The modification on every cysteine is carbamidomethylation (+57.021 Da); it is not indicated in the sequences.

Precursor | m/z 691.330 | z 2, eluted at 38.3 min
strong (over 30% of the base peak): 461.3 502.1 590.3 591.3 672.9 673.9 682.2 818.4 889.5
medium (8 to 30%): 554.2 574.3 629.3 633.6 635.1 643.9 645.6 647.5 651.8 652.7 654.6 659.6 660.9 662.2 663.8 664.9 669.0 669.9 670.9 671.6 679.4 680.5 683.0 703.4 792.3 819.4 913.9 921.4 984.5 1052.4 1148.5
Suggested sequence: LSEM[+31.9898]ADLENLSK 90%
Modifications: dioxidation on M4
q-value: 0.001
Protein: ABC-type organic anion transporter ABCA8 (ABCA8, O94911)
Location: 547-558
Assigned peaks: y4 (461.3); y5 (590.3); y10++ (591.3); b6 (679.4); prec-H2O++ (682.2); y6 (703.4); b7 (792.3); y7 (818.4); y7 isotope (819.4); y8 (889.5); b8 (921.4); y9 (1052.4); b10 (1148.5)

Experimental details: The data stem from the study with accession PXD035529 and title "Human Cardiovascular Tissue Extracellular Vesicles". Sample details: organism: Homo sapiens; material: aortic valve tissue extracellular vesicles. Peptides were generated by digestion with trypsin. Note that the data were acquired on Orbitrap Fusion Lumos with CID fragmentation. Low-resolution MS/MS; allow 0.5 m/z on fragment masses.